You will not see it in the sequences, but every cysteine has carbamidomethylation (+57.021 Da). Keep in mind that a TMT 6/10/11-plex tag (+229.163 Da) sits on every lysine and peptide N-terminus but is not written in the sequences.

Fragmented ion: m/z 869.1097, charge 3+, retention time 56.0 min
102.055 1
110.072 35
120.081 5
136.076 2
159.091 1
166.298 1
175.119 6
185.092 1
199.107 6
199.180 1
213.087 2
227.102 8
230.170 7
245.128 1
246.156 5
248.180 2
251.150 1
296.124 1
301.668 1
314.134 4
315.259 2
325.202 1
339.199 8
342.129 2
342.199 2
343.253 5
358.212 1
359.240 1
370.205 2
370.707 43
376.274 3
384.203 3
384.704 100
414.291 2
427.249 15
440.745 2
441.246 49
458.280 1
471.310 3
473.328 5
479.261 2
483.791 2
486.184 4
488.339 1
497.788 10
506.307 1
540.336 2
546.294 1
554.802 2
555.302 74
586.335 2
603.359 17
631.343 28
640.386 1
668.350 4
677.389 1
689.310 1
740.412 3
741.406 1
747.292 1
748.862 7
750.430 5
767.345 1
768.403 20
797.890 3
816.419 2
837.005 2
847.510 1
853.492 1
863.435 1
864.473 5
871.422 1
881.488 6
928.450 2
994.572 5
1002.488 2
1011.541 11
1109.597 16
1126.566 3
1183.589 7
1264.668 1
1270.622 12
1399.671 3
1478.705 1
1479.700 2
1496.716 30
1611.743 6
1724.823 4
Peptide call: LAGCHLLDPESGDFNFPFLAR [0.99]
Modifications: only the fixed ones
Molecular formula: C116[13C]4H178N29[15N]O33S
Matched intensity: 82%
Backbone bonds with an ion: 20 of 20
Measured neutral mass: 2604.307 Da
Specificity: one end was not made by the enzyme
What each peak is:
ion	m/z
y1	175.12
y2	246.16
y3	359.24
y4	506.31
y5	603.36
y6	750.43
y7	864.47
y8	1011.54
y9	1126.57
y10	1183.59
y11	1270.62
y12	1399.67
y13	1496.72
y13²⁺	748.86
y14	1611.74
y15	1724.82
b1	343.25
b2	414.29
b3	471.31
b4	631.34
b5	768.40
b5²⁺	384.70
b6	881.49
b6²⁺	441.25
b7	994.57
b7²⁺	497.79
b8	1109.60
b8²⁺	555.30
b10²⁺	668.35
b13²⁺	797.89
b14²⁺	871.42
b15²⁺	928.45
y5-NH3	586.34
y13-H2O	1478.71
y13-NH3	1479.70
b8-H2O²⁺	546.29
a1	315.26
a5	740.41
a6	853.49
parent-NH3³⁺	863.44
int(DP-CO)	185.09
int(PE-CO)	199.11
int(DP)	213.09
int(PE)	227.10
int(FP)	245.13
int(HL)	251.15
int(PES-H2O)	296.12
int(PES)	314.13
int(DPE)	342.13
int(PFL)	358.21
int(HLLD)	479.26
int(PESGD)	486.18
immonium E	102.06
immonium H	110.07
immonium F	120.08
cleaved tag	230.17

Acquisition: This sample is of Oceanidesulfovibrio marinus origin. The protease used was trypsin. Fragment spectra were generated by HCD and measured on Q Exactive Plus.